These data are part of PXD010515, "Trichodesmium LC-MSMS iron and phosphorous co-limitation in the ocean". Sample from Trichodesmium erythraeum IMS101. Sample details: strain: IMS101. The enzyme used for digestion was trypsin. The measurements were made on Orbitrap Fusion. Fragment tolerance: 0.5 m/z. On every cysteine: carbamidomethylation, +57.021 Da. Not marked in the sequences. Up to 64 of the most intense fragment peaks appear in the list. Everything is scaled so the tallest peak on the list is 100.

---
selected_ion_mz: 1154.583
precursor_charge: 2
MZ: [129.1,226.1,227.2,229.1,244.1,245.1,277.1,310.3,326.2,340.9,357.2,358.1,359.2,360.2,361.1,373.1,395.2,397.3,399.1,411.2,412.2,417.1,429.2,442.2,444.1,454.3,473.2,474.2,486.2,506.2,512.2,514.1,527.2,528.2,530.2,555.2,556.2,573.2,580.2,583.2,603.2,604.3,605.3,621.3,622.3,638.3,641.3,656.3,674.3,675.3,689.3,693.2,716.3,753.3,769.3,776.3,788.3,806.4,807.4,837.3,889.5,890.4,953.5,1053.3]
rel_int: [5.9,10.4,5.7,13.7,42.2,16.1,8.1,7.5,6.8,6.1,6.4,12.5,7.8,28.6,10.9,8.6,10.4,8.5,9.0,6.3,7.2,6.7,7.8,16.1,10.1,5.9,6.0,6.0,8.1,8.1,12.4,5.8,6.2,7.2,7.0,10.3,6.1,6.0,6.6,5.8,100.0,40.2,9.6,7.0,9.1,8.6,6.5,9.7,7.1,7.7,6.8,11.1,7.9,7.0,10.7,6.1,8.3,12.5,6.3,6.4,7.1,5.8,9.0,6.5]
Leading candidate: IDEQSLTIYIEDTAIPFDPK
Estimated probability: 90%
Modified residues: none
Chemical formula: C105H162N22O36
Theoretical neutral mass: 2307.1522 Da
Intensity explained: 39%
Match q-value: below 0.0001
Precursor neutral mass: 2307.151 Da
Stretches of unproven order: I1-D2, L6-A14, F17-D18, P19-K20
Assignments: 244.1 is y2, 506.2 is y4, 603.2 is y5, 716.3 is y6, 229.1 is b2, 358.1 is b3, 486.2 is b4, 573.2 is b5, 129.1 is y1-H2O, 226.1 is y2-H2O, 555.2 is b5-H2O, 769.3 is b7-H2O or y7-H2O, 604.3 is y5 isotope